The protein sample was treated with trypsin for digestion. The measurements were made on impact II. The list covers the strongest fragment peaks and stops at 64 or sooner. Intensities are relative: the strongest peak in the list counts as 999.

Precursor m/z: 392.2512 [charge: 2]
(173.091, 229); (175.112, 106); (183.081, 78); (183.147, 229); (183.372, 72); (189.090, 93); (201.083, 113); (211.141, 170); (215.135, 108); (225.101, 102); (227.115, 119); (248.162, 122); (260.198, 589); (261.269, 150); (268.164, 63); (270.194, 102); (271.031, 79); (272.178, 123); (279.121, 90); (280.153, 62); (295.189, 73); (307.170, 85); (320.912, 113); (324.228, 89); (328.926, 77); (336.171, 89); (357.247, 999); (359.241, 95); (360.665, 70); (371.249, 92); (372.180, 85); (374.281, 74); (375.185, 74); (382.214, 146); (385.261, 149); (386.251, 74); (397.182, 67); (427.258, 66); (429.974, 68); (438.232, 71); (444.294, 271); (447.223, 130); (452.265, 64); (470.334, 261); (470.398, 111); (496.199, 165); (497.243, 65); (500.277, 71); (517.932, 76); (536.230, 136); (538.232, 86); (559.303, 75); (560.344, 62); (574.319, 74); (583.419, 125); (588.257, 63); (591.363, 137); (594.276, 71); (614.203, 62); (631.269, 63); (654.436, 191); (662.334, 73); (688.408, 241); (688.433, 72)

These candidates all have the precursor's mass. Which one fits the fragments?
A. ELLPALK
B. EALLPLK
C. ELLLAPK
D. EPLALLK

B. Matched fragment ions of the b and y series: 1 for A, 6 for B, 0 for C and 1 for D.

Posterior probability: 85%
Fragment assignments: 173.091 is a2, 201.083 is b2, 260.198 is y2, 324.228 is int(LLP), 357.247 is y3, 427.258 is b4, 470.334 is y4, 583.419 is y5